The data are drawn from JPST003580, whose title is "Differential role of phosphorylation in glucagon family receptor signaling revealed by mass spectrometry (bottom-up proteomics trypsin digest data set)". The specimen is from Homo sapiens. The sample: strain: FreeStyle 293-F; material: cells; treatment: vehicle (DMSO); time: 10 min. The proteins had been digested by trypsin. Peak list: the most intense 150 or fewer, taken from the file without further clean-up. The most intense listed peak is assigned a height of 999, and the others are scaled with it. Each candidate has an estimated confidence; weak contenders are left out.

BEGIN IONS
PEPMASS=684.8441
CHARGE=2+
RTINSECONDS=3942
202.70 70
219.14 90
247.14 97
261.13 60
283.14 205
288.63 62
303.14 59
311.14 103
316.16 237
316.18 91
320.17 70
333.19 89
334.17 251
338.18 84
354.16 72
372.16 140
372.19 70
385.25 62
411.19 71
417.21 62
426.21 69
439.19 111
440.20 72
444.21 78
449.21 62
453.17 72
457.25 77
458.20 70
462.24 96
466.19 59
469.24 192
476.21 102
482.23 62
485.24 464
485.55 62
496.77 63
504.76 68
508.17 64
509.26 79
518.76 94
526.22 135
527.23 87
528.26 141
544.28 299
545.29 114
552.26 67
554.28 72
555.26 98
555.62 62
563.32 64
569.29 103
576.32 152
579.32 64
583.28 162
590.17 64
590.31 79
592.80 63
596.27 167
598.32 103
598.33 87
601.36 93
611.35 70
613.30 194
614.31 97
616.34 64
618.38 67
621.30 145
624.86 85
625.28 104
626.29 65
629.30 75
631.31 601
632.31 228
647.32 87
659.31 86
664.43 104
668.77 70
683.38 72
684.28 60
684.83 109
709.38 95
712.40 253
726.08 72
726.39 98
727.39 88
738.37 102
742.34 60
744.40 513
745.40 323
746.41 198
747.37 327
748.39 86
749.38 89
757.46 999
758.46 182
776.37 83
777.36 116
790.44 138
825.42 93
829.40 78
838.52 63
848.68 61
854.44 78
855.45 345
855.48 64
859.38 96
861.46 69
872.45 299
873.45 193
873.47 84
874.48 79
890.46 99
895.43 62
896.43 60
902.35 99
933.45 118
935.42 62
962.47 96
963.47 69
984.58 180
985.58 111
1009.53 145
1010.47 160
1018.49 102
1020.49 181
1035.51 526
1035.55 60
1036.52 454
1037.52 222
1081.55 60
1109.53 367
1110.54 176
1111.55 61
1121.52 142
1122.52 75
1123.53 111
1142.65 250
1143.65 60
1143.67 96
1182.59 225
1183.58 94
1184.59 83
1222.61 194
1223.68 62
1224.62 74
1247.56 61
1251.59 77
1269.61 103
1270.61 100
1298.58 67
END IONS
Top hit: VSFYQLSHFLQ, 99%
Molecular formula: C66H93N15O17; Monoisotopic mass: 1367.6874 Da; Error: -10.0 ppm; Explained intensity: 42%; Cleavages seen: 10 of 10; From protein: Sarcoplasmic/endoplasmic reticulum calcium ATPase 2 (ATP2A2, P16615); Species: Homo sapiens; Measured neutral mass: 1367.674 Da; Termini: one end was not made by the enzyme; Order taken from the database: none
Assignments: 544.28 is y4, 631.31 is y5, 316.16 is y5++, 744.40 is y6, 872.45 is y7, 1035.51 is y8, 1182.59 is y9, 1269.61 is y10, 334.17 is b3, 625.28 is b5, 738.37 is b6, 825.42 is b7, 962.47 is b8, 1109.53 is b9, 555.26 is b9++, 1222.61 is b10, 613.30 is y5-H2O, 726.39 is y6-H2O, 854.44 is y7-H2O, 1018.49 is y8-NH3, 509.26 is y8-H2O++, 583.28 is y9-NH3++, 1251.59 is y10-H2O, 320.17 is internal-LSH-H2O, 338.18 is internal-LSH, 372.16 is internal-SHF, 439.19 is internal-FYQ, 526.22 is internal-SFYQ, 527.23 is internal-SFYQ 13C, 545.29 is y4 13C, 614.31 is y5-H2O 13C, 626.29 is b5 13C, 632.31 is y5 13C, 727.39 is y6-H2O 13C, 745.40 is y6 13C, 746.41 is y6 13C2, 873.45 is y7 13C, 963.47 is b8 13C, 1036.52 is y8 13C, 1037.52 is y8 13C2, 1110.54 is b9 13C, 1111.55 is b9 13C2, 1183.58 is y9 13C, 1184.59 is y9 13C2, 1270.61 is y10 13C